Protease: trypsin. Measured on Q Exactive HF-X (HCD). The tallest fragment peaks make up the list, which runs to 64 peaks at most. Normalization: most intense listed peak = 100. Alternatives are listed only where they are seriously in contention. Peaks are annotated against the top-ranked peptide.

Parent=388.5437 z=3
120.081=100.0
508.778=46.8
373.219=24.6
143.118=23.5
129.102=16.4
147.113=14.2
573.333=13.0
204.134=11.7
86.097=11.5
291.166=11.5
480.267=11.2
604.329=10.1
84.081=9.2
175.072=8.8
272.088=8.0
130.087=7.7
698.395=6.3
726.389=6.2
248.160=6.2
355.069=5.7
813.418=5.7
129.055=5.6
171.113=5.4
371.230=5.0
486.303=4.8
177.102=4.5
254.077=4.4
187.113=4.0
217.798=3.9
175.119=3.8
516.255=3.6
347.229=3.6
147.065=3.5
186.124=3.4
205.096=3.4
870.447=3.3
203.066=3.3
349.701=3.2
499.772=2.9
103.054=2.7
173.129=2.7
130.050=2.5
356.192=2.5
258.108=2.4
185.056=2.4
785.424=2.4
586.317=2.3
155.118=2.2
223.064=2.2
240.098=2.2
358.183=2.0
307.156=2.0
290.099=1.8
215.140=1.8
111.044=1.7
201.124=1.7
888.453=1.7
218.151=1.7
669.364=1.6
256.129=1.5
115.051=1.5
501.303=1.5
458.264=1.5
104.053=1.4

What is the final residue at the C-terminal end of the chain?
Lysine, symbol K.

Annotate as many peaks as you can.
  147.11 y1
  204.13 y2
  291.17 y3
  501.30 y5
  480.27 y10++
  508.78 y11++
  205.10 b2
  129.10 y1-H2O
  130.09 y1-NH3
  186.12 y2-H2O
  499.77 y11-H2O++
  177.10 a2
  115.05 GG internal
  173.13 LS-CO internal
  201.12 LS internal
  256.13 TGP internal
  358.18 GGSR internal
  84.08 immonium K-NH3
  86.10 immonium L/I
  120.08 immonium F

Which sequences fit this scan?
1. FGGSRTGPLSGK (very high, 99%)
Probable second peptide in the scan: DSSLPTR, charge 2, m/z 388.20; its peaks: y1 175.12, b2 203.07, b3 290.10, y3 373.22, y4 486.30, y5 573.33